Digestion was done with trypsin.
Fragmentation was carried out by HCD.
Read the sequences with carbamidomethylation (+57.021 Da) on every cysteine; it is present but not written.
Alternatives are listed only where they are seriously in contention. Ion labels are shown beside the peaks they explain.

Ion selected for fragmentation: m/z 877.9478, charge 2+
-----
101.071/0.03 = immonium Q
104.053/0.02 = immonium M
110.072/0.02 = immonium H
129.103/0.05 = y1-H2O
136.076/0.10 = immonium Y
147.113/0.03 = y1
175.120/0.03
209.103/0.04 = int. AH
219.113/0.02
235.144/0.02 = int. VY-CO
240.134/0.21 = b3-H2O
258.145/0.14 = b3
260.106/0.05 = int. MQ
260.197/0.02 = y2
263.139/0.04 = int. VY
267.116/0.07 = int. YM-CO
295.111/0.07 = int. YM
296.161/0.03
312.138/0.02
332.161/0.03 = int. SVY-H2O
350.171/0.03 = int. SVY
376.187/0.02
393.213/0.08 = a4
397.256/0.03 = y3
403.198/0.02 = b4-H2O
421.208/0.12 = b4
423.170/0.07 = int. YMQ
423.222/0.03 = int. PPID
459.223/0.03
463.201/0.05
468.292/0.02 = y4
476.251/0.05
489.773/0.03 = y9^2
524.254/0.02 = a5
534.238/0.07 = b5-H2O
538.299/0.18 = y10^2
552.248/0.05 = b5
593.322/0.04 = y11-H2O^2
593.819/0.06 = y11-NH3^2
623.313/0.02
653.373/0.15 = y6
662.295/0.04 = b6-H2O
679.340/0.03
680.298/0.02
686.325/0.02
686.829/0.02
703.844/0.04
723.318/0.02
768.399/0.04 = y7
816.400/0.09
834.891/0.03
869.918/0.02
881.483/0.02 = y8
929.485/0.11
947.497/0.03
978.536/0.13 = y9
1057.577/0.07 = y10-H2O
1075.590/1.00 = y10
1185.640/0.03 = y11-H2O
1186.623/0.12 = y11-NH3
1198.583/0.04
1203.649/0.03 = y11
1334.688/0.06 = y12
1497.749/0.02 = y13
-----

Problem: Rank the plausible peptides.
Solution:
#1 ASVYMQPPIDGQAHIK [99%]